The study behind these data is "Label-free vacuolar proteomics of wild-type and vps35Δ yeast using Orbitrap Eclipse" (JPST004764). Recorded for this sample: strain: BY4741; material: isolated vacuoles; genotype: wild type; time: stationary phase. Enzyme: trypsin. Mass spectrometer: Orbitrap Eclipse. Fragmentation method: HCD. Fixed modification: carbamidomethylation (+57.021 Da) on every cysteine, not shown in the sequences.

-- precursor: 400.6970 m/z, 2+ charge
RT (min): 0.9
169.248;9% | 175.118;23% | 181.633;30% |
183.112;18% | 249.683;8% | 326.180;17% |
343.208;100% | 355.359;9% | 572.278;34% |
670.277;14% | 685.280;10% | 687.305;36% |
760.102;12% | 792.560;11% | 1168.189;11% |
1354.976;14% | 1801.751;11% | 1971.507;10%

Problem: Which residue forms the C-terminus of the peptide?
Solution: R (arginine).

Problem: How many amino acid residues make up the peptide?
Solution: Peptide length = 7 residues.

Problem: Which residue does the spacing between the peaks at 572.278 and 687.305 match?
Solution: The gap comes to 115.027. The residue that fits is aspartate (D), residue mass 115.027.

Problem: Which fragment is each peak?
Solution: y1 at 175.118 | y3 at 343.208 | y5 at 572.278 | y6 at 687.305 | y3-NH3 at 326.180 | y6-NH3 at 670.277

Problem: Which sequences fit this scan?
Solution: LDNDPAR (prob. 0.99)